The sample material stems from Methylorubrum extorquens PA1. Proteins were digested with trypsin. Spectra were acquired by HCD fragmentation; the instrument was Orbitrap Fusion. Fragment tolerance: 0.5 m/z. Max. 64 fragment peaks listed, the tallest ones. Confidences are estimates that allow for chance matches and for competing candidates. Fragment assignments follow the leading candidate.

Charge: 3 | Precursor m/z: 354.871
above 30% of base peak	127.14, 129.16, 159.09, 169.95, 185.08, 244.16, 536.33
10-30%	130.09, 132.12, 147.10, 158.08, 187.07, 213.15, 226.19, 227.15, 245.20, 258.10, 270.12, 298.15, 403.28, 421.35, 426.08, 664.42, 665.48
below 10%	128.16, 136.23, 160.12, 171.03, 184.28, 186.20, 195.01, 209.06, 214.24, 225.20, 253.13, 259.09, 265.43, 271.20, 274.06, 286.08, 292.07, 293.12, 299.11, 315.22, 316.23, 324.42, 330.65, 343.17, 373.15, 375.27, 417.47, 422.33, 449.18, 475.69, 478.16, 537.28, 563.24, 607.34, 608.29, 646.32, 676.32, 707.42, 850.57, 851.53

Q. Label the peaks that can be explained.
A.
- 147.10: y1 +K
- 244.16: y2 +P
- 373.15: y3 +E
- 187.07: y3^2+
- 536.33: y4 +Y
- 664.42: y5 +K
- 850.57: y6 +W
- 426.08: y6^2+
- 213.15: b2 +IV
- 129.16: y1-H2O
- 226.19: y2-H2O
- 646.32: y5-H2O
- 185.08: a2
- 159.09: imm. W
- 537.28: y4 iso1

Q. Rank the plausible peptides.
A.
  IVWKYEPK, probability 0.99

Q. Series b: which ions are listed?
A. b2.

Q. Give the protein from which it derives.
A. Putative PQQ-linked dehydrogenase (TK0001_4166, A0A2N9ATZ4), residues 112 to 119 (not unique: other genes encoding it, 2).